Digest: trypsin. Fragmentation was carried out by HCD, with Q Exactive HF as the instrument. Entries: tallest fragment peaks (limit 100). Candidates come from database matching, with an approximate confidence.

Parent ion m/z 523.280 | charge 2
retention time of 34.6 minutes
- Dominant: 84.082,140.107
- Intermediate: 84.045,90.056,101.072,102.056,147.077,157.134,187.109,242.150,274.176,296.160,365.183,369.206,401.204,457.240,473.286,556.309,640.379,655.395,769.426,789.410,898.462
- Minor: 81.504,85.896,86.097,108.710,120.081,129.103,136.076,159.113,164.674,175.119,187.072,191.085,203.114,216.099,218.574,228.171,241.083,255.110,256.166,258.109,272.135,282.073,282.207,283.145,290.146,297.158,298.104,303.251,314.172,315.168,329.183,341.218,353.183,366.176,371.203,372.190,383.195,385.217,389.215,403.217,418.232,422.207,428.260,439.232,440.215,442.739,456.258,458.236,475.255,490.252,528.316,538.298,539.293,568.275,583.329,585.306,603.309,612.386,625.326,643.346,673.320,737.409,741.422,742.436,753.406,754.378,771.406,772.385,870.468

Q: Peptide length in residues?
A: It contains 9 residues.

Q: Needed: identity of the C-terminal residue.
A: A = alanine.

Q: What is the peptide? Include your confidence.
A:
* VSQGK[Propionyl]SEK[Propionyl]A (90%)

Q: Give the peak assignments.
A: 90.056: y1, 274.176: y2, 403.217: y3, 490.252: y4, 187.109: b2, 315.168: b3, 372.190: b4, 556.309: b5, 643.346: b6, 772.385: b7, 256.166: y2-H2O, 329.183: y5-NH3++, 297.158: b3-H2O, 538.298: b5-H2O, 625.326: b6-H2O, 754.378: b7-H2O, 159.113: a2, 528.316: a5, 84.045: imm(E-H2O), 101.072: imm(Q), 102.056: imm(E)